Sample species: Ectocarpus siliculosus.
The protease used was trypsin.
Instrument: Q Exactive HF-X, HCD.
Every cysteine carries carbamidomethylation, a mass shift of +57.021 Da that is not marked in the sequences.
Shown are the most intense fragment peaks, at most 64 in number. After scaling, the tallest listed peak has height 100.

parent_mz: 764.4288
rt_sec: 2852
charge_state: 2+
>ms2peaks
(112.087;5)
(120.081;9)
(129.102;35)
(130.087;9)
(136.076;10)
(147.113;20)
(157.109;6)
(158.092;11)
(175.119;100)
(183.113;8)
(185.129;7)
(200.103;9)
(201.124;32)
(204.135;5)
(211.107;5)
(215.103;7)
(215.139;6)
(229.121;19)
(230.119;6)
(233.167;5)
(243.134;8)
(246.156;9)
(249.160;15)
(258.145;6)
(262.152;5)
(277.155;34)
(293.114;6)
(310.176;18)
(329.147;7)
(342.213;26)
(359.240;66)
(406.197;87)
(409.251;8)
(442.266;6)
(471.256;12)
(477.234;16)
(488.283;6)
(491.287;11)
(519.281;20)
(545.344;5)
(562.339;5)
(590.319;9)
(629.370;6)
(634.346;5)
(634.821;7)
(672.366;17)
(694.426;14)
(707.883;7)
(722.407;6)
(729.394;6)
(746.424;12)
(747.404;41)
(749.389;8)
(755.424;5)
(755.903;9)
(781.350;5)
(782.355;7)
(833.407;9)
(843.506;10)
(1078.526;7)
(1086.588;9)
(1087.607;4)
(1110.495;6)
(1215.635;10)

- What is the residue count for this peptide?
  A total of 14 residues.

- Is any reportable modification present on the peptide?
  No modification to report.

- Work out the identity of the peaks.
  175.12: y1
672.37: y12^2+
158.09: y1-17
1215.64: y11
843.51: y8
1086.59: y10
185.13: b2
707.88: y13^2+
442.27: b4
157.11: y1-18
112.09: Imm-R-17
755.42: p-18^2+
262.15: y2
545.34: y5

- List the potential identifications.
  LAKENEGLQGLISR (99%)

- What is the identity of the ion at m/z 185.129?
  The peak at m/z 185.129 comes from b2, that is, the first 2 residues (LA), charge 1+.

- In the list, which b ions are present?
  b2 and b4.

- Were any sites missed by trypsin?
  1: after K3.

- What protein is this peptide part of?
  Uncharacterized protein (Esi_0186_0017, D8LH17), residues 377 to 390.